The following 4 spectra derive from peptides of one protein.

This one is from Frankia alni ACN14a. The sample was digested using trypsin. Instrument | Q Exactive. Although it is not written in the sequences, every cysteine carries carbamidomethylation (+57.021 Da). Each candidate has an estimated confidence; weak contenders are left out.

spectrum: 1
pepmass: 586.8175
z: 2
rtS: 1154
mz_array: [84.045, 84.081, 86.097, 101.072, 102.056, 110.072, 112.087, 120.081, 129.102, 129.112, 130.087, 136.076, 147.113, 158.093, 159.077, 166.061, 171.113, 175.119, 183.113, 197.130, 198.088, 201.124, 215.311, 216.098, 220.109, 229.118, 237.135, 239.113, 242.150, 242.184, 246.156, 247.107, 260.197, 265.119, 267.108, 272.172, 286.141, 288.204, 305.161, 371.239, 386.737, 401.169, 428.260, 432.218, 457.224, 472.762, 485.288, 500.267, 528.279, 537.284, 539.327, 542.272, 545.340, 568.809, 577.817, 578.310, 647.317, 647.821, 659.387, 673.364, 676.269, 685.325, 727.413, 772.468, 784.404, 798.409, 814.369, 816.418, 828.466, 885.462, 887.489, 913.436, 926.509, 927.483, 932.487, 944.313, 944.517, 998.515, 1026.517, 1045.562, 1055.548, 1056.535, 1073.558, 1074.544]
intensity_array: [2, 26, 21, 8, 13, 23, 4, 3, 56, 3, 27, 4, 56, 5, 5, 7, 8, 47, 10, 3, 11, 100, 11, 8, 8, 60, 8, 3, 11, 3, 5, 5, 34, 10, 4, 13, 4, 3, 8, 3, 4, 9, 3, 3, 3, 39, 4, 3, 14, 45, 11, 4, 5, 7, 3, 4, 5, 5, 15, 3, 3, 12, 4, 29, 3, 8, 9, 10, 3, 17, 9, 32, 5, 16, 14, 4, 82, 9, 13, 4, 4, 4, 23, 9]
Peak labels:
| m/z | ion |
|---|---|
| 201.124 | a2 |
| 944.517 | y8 |
| 229.118 | b2 |
| 129.102 | y1-H2O |
| 147.113 | y1 |
| 537.284 | y9²⁺ |
| 472.762 | y8²⁺ |
| 260.197 | y2 |
| 913.436 | b8 |
| 772.468 | y6 |
| 130.087 | y1-NH3 |
| 84.081 | imm(K-NH3) |
| 1073.558 | y9 |
| 86.097 | imm(L/I) |
| 927.483 | y8-NH3 |
| 659.387 | y5 |
| 528.279 | y9-H2O²⁺ |
| 102.056 | imm(E) |
| 1026.517 | b9 |
| 401.169 | b4 |
| 887.489 | y7 |
| 926.509 | y8-H2O |
| 545.340 | y4 |
| 386.737 | y6²⁺ |
| 286.141 | b3 |
| 112.087 | imm(R-NH3) |
| 578.310 | prec-NH3²⁺ |
| 1055.548 | y9-H2O |
| 1056.535 | y9-NH3 |
| 129.112 | imm(R) |
| 457.224 | b8²⁺ |
| 784.404 | b7 |
| 577.817 | prec-H2O²⁺ |
| 84.045 | imm(E-H2O) |
Putative peptide: VEGDLNREIK
How sure: high

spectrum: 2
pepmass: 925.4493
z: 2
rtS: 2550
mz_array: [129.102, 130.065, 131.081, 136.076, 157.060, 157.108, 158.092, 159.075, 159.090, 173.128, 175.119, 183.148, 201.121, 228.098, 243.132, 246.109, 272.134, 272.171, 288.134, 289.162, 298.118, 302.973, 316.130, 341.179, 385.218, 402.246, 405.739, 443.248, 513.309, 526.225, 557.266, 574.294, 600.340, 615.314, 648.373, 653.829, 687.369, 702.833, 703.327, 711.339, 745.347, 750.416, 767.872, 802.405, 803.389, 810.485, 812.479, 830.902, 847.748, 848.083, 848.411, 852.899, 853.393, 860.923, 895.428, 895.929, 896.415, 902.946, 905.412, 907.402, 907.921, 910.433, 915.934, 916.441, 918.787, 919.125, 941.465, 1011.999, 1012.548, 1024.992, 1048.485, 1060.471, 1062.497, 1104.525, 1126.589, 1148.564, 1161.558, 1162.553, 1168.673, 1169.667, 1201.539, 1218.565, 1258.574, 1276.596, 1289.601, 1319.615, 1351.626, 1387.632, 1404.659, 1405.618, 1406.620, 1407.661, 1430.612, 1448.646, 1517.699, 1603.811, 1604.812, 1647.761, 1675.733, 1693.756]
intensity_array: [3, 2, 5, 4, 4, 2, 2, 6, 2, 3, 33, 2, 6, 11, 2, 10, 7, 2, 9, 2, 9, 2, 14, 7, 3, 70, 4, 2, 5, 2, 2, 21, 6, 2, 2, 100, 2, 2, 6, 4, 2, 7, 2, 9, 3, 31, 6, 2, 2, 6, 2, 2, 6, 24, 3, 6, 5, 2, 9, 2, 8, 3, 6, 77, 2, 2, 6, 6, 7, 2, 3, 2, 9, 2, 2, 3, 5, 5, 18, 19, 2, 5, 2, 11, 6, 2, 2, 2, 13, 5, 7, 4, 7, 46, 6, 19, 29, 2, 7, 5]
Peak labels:
| m/z | ion |
|---|---|
| 653.829 | y11²⁺ |
| 916.441 | prec-H2O²⁺ |
| 402.246 | y3 |
| 1448.646 | b12 |
| 175.119 | y1 |
| 860.923 | y14²⁺ |
| 574.294 | y5 |
| 316.130 | b2 |
| 1404.659 | y12-NH3 |
| 1276.596 | b10 |
| 802.405 | y7 |
| 298.118 | b2-H2O |
| 288.134 | a2 |
| 272.134 | y2-NH3 |
| 711.339 | y12²⁺ |
| 136.076 | imm(Y) |
| 1048.485 | b8 |
| 385.218 | y3-NH3 |
| 158.092 | y1-NH3 |
| 289.162 | y2 |
| 526.225 | b4-H2O |
| 1258.574 | b10-H2O |
| 557.266 | y5-NH3 |
| 157.108 | y1-H2O |
| 159.090 | imm(W) |
| 702.833 | y12-NH3²⁺ |
Putative peptide: EWIDANYRVEGDLNR
How sure: high

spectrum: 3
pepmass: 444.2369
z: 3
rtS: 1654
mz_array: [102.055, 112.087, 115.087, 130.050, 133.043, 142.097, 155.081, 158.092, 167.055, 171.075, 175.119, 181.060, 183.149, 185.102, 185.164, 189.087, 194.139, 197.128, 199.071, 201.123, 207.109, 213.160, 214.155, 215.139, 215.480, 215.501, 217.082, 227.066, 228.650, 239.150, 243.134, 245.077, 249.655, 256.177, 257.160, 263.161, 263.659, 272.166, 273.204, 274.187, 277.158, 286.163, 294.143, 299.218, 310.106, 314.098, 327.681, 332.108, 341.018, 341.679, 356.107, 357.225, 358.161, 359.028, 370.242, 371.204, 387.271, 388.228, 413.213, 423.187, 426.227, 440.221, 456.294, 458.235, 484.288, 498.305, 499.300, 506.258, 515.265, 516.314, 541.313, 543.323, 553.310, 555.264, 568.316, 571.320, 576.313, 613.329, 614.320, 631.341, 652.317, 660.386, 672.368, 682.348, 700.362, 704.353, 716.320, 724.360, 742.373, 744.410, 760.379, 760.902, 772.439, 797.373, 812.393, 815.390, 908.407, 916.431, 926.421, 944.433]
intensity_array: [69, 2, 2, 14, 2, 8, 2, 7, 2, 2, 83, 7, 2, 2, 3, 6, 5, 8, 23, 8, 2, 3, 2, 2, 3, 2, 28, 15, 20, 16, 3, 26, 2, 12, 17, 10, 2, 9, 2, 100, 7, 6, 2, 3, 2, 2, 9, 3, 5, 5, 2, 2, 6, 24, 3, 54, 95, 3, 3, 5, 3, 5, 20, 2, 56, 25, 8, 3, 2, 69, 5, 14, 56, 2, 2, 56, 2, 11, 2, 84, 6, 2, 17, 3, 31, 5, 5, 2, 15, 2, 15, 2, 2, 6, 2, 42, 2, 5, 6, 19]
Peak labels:
| m/z | ion |
|---|---|
| 274.187 | y2 |
| 387.271 | y3 |
| 631.341 | y5 |
| 175.119 | y1 |
| 516.314 | y4 |
| 102.055 | imm(E) |
| 553.310 | b5-H2O |
| 571.320 | b5 |
| 484.288 | b4 |
| 371.204 | b3 |
| 815.390 | b7 |
| 700.362 | b6 |
| 217.082 | int SE |
| 245.077 | int ED |
| 498.305 | y4-H2O |
| 199.071 | int SE-H2O |
| 456.294 | a4 |
| 944.433 | b8 |
| 672.368 | a6 |
| 257.160 | y2-NH3 |
| 239.150 | b2-NH3 |
| 742.373 | y6-H2O |
| 760.379 | y6 |
| 227.066 | int ED-H2O |
| 543.323 | a5 |
| 256.177 | b2 |
| 613.329 | y5-H2O |
| 201.123 | int LS |
| 158.092 | y1-NH3 |
| 277.158 | b5-H2O²⁺ |
| 189.087 | int SE-CO |
| 286.163 | b5²⁺ |
| 926.421 | b8-H2O |
| 797.373 | b7-H2O |
| 358.161 | int DEI |
| 916.431 | a8 |
| 194.139 | y3²⁺ |
| 341.679 | b6-H2O²⁺ |
| 682.348 | b6-H2O |
| 332.108 | int SED |
| 185.164 | int IV-CO |
| 213.160 | int IV |
| 370.242 | y3-NH3 |
| 243.134 | int EI |
| 314.098 | int SED-H2O |
| 215.139 | int EI-CO |
| 112.087 | imm(R-NH3) |
| 614.320 | y5-NH3 |
| 249.655 | y4-H2O²⁺ |
Putative peptide: VRDLSEDEIVR
How sure: high

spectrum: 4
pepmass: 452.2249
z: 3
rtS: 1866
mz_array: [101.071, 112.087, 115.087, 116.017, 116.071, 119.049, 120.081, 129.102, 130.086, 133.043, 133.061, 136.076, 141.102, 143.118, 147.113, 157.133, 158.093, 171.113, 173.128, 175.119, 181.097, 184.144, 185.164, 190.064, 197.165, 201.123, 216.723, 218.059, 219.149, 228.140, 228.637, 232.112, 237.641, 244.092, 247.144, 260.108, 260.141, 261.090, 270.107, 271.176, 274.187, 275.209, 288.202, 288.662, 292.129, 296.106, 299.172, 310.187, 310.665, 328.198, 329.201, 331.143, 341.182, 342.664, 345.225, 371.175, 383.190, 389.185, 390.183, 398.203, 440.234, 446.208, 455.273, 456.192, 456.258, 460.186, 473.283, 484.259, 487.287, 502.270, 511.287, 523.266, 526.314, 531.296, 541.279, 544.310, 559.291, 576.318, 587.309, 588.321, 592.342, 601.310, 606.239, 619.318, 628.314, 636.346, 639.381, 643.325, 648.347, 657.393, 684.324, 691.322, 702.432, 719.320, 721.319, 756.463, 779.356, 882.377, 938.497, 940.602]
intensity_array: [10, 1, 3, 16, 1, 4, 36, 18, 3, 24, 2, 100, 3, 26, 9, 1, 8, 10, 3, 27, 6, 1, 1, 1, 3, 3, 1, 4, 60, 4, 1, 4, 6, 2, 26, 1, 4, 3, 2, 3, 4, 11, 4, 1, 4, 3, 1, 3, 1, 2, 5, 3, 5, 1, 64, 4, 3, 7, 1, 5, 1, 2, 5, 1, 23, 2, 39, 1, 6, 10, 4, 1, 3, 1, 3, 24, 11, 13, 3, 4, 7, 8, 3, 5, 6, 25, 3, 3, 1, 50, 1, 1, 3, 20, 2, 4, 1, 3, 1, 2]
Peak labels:
| m/z | ion |
|---|---|
| 136.076 | imm(Y) |
| 345.225 | y3 |
| 473.283 | y4 |
| 175.119 | y1 |
| 143.118 | int IG-CO |
| 636.346 | y5 |
| 133.043 | imm(C(cam)) |
| 456.258 | y4-NH3 |
| 719.320 | b6 |
| 559.291 | b5 |
| 101.071 | imm(Q) |
| 502.270 | b4 |
| 171.113 | int IG |
| 158.093 | y1-NH3 |
| 389.185 | b3 |
| 619.318 | y5-NH3 |
| 455.273 | y4-H2O |
| 371.175 | b3-H2O |
| 218.059 | int GC |
| 292.129 | int YQ |
| 260.141 | b2 |
| 288.202 | y2 |
| 261.090 | int ME |
| 331.143 | int IGC |
| 882.377 | b7 |
| 541.279 | b5-H2O |
| 271.176 | y2-NH3 |
| 460.186 | int EIGC |
| 328.198 | y3-NH3 |
| 390.183 | y6-NH3²⁺ |
| 484.259 | b4-H2O |
| 691.322 | a6 |
| 112.087 | imm(R-NH3) |
| 779.356 | y6-NH3 |
| 190.064 | int GC-CO |
| 531.296 | a5 |
| 299.172 | int QGL |
Putative peptide: KMEIGCYQGLR
How sure: high

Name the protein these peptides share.
Small ribosomal subunit protein uS13 (rpsM, Q0RRP6).

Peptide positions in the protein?
VRDLSEDEIVR (45-55), EWIDANYRVEGDLNR (58-72), VEGDLNREIK (66-75), KMEIGCYQGLR (81-91).

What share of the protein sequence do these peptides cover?
40 of the 126 residues, or 32%.